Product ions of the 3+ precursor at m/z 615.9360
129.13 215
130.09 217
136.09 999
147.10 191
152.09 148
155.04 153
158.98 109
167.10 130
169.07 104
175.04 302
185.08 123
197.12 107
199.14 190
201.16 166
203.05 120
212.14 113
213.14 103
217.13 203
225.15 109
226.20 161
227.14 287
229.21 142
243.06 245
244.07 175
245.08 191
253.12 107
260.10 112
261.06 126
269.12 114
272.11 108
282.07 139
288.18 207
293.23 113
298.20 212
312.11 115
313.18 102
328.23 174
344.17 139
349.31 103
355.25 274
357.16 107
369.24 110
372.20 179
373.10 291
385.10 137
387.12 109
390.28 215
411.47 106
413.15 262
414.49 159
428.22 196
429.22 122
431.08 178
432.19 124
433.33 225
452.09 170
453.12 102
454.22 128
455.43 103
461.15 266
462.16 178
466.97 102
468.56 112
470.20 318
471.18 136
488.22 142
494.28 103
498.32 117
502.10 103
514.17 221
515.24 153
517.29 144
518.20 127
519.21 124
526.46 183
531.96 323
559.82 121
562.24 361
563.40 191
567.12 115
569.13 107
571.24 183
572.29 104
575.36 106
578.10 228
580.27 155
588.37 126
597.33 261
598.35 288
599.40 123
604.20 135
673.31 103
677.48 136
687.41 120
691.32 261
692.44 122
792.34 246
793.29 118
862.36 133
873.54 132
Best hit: S(ph)LDDIAMDLTETGTQR (prob. 70%); else SLDDIAMDLT(ph)ETGTQR (prob. 25%)
The peaks do not settle the modification site.
Organism: Mus musculus; Neutral mass: 1844.786 Da
What each peak is (best match):
* 175.04 = y1
* 461.15 = y4
* 562.24 = y5
* 691.32 = y6
* 792.34 = y7
* 413.15 = b4-H3PO4
* 692.44 = y6 M+1
* 793.29 = y7 M+1

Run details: Source species: Mus musculus. The data come from Orbitrap Fusion Lumos. Expect fragment mass errors of up to 0.5 m/z.